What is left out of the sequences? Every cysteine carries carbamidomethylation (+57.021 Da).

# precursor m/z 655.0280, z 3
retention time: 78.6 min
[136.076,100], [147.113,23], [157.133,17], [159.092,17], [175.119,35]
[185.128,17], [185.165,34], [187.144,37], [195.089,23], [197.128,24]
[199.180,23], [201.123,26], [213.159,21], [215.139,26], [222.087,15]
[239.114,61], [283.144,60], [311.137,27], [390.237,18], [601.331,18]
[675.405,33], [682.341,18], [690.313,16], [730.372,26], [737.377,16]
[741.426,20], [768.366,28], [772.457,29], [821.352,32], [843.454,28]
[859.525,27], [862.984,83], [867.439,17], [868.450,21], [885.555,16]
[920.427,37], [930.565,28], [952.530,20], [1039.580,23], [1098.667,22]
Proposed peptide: THPPAGEMVLAAITALKDK
Conf.: 0.99
Other candidates: none
PTMs: none | Molecular formula: C87H147N23O26S | Bond coverage: 9 of 18 | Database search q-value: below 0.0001 | Measured neutral mass: 1962.062 Da
Fragment matches:
147.113	y_1
390.237	y_3
675.405	y_6
859.525	y_8
930.565	y_9
862.984	y_17(2+)
239.114	b_2
690.313	b_7
821.352	b_8
920.427	b_9

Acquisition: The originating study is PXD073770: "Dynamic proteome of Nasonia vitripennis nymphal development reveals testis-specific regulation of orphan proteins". Sample from Nasonia vitripennis. The protease here was trypsin. Mass spectrometer: Q Exactive HF.